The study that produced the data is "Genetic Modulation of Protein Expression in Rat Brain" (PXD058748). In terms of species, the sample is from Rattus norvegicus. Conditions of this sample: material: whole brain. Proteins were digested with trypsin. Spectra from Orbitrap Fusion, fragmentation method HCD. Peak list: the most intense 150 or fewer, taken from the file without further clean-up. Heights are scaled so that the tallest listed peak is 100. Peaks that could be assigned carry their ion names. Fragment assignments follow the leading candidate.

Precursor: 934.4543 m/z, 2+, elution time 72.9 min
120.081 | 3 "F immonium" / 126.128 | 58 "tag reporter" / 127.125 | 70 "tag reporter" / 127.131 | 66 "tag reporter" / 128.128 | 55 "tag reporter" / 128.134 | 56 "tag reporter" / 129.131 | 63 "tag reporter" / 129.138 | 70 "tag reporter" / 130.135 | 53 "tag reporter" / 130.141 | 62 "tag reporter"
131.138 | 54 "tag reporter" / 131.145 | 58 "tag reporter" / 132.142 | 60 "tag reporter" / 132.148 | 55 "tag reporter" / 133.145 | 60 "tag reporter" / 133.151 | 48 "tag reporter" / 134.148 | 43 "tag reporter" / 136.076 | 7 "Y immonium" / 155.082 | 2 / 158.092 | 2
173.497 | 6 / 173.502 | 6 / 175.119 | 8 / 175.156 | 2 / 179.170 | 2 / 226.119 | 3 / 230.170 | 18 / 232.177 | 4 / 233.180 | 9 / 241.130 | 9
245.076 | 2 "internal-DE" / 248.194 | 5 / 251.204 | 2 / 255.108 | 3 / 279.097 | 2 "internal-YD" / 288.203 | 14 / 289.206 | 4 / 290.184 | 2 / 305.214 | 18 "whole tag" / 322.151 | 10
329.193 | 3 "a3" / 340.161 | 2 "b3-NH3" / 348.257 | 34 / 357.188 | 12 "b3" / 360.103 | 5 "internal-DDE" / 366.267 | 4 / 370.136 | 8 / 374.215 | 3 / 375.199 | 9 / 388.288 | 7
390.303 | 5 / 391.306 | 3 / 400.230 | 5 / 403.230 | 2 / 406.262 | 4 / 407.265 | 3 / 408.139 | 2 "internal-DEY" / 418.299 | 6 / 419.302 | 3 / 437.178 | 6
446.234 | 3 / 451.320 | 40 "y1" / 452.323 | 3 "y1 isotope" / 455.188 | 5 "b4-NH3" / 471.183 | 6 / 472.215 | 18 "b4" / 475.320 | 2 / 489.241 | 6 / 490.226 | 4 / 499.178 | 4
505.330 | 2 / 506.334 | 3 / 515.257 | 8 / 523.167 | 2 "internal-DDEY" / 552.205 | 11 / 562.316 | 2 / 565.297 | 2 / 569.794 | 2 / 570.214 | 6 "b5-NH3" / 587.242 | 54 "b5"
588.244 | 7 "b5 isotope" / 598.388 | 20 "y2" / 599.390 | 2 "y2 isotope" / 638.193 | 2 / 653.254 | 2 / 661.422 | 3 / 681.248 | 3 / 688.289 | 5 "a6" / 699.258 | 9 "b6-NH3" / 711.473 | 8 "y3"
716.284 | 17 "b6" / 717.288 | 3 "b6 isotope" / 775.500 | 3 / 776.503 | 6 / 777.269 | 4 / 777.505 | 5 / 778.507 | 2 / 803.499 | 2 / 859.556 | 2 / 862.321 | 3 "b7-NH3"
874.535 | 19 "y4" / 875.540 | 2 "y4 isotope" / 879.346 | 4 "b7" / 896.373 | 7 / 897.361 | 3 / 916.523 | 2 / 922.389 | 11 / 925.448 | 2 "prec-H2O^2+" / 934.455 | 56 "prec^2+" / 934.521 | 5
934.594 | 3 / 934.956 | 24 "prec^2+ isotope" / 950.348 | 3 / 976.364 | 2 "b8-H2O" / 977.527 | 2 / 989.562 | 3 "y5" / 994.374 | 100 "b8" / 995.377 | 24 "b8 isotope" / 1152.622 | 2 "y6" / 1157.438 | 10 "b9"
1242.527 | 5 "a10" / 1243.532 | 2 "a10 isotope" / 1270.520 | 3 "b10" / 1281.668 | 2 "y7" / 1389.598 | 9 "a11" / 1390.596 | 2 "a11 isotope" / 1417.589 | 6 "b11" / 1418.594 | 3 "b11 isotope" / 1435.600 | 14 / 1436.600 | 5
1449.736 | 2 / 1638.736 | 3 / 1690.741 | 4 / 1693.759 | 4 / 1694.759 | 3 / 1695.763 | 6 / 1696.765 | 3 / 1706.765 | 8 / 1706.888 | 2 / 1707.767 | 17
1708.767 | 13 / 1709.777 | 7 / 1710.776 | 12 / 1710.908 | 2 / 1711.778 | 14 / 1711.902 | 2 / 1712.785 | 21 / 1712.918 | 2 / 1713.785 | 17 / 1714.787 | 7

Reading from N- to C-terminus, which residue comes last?
Lysine (K).

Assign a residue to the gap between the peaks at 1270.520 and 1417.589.
The distance between the peaks is 147.069, which fits the residue mass of phenylalanine (F), 147.068.

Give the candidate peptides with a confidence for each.
[Acetyl]-GTRDDEYDYLFK[TMTpro], high

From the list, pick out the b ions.
b3, b4, b5, b6, b7, b8, b9, b10 and b11.

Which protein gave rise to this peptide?
Ras-related protein Rab-11A (Rab11a, P62494), residues 2 to 13 (other genes whose proteins hold it: 1).

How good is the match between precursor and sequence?
By calculation the m/z is 934.4553, which means an error of -1.1 ppm.

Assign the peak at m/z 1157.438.
Ion b9 is the peak at m/z 1157.438: the first 9 residues (GTRDDEYDY), charge 1+.